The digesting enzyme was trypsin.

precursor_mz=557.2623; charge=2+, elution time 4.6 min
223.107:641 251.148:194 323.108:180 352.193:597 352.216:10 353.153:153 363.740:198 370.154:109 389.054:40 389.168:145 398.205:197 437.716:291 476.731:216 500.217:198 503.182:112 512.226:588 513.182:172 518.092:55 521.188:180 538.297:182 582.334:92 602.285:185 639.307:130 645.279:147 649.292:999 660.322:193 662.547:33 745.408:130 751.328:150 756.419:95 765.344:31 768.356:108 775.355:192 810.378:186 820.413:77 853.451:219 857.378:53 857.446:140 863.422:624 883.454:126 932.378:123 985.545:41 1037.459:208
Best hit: SYTIHYSDK
ID confidence: high
Alternatives: none close
Modified residues: none
Monoisotopic mass: 1112.5138 Da
Share of listed intensity explained: 43%
Cleavages seen: 4 of 8
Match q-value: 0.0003
Fragment annotation:
* 649.292 = y_5+
* 223.107 = a_2+
* 863.422 = y_7+
* 352.193 = internal-TIH
* 512.226 = y_4+
* 602.285 = b_5+
* 503.182 = internal-HYSD
* 765.344 = b_6+